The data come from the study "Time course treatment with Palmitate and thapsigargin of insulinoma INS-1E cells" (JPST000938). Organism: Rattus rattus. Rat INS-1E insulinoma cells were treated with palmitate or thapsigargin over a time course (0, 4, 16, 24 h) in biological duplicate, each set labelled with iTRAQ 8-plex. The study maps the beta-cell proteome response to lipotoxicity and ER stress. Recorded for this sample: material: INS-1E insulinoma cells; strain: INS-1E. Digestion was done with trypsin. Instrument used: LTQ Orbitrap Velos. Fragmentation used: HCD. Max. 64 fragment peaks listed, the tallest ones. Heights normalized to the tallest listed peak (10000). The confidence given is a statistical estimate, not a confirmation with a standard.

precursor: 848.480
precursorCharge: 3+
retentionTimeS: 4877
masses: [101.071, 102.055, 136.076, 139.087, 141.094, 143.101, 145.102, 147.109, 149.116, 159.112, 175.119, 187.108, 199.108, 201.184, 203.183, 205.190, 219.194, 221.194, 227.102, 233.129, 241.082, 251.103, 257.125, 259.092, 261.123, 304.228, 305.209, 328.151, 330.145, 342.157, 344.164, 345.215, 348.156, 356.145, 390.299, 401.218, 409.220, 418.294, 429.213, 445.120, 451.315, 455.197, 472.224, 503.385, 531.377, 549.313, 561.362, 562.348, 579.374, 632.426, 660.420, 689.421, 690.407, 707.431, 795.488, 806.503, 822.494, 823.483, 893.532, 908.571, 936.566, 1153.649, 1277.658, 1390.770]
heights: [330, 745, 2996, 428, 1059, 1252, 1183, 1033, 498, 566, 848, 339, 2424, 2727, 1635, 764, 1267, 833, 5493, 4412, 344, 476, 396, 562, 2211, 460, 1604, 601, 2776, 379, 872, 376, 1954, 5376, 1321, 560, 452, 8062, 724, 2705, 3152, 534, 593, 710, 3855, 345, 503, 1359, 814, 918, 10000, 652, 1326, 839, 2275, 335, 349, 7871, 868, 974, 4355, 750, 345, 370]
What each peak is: y1 451.315, y2 579.374, y3 707.431, y4 806.503, y5 893.532, y7 1153.649, b1 418.294, b2 531.377, b3 660.420, b4 823.483, b5 936.566, b9 1390.770, y2-H2O 561.362, y2-NH3 562.348, y3-H2O 689.421, y3-NH3 690.407, a1 390.299, a2 503.385, a3 632.426, a4 795.488, a5 908.571, int SV-CO 159.112, int SV 187.108, int PE-CO 199.108, int PE 227.102, int PY-CO 233.129, int EE-H2O 241.082, int YS 251.103, int QQ 257.125, int EE 259.092, int PY 261.123, int PYS-H2O 330.145, int PYS 348.156, int PEE 356.145, immonium Q 101.071, immonium E 102.055, immonium Y 136.076, whole tag 305.209
Best hit: [iTRAQ8plex]-LLEYLPEEVPYSVQQK[iTRAQ8plex]
Confidence: very strong, 99%
Close rivals: none in contention
Elemental formula: C104[13C]14H187N25[15N]2O34 | Matched intensity: 79% | Protein: GTPase Era, mitochondrial (Eral1, Q5EBA0) | Observed mass: 2542.418 Da | Residues whose order the peaks leave open: P6-V9, P10-Y11